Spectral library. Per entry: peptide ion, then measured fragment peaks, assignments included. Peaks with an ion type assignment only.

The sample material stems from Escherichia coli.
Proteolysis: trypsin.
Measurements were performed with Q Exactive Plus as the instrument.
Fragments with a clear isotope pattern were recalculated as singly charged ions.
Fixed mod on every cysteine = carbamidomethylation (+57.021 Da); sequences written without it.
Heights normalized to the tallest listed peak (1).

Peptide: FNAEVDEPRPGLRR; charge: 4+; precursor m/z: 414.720
mz: 102.055, int: 0.07 immonium E; mz: 120.081, int: 1.00 immonium F; mz: 155.082, int: 0.02 internal PG; mz: 158.092, int: 0.10 y1-NH3;
mz: 173.092, int: 0.07 internal AE-CO; mz: 175.119, int: 0.20 y1; mz: 201.087, int: 0.07 internal AE; mz: 245.094, int: 0.02 b2-NH3;
mz: 262.119, int: 0.04 b2; mz: 482.280, int: 0.03 y8-NH3++; mz: 539.791, int: 0.10 y9-NH3++; mz: 589.328, int: 0.03 y10-NH3++;
mz: 653.353, int: 0.09 y11-H2O++; mz: 662.356, int: 0.09 y11++; mz: 834.511, int: 0.13 y7-NH3; mz: 851.534, int: 0.11 y7;
mz: 980.578, int: 0.19 y8; mz: 1095.603, int: 0.28 y9; mz: 1194.672, int: 0.34 y10; mz: 1305.704, int: 0.11 y11-H2O
Confidence: almost certain

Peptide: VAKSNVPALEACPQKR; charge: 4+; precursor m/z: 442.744
mz: 133.043, int: 0.04 immonium C(cam); mz: 141.102, int: 0.11 b3-H2O++; mz: 143.118, int: 0.02 a2; mz: 157.133, int: 0.07 internal AL-CO;
mz: 169.097, int: 0.18 internal PA; mz: 171.112, int: 0.02 b2; mz: 175.119, int: 0.08 y1; mz: 185.129, int: 0.03 internal AL;
mz: 202.083, int: 0.02 internal SN; mz: 215.137, int: 0.02 internal LE-CO; mz: 243.134, int: 0.02 internal LE; mz: 291.667, int: 0.02 b6-NH3++;
mz: 301.151, int: 0.02 internal SNV; mz: 380.200, int: 0.02 y6++; mz: 411.225, int: 0.03 internal PALE; mz: 444.722, int: 0.07 y7++;
mz: 472.288, int: 0.04 a5; mz: 482.267, int: 0.06 b5-H2O; mz: 483.256, int: 0.03 b5-NH3; mz: 500.283, int: 0.16 b5;
mz: 528.327, int: 0.20 y4; mz: 571.358, int: 0.26 a6; mz: 599.350, int: 0.08 b6; mz: 688.357, int: 0.09 y5;
mz: 759.393, int: 0.16 y6; mz: 767.439, int: 0.02 b8; mz: 888.429, int: 0.16 y7; mz: 1001.519, int: 0.31 y8;
mz: 1072.557, int: 0.30 y9; mz: 1169.609, int: 1.00 y10
Confidence: almost certain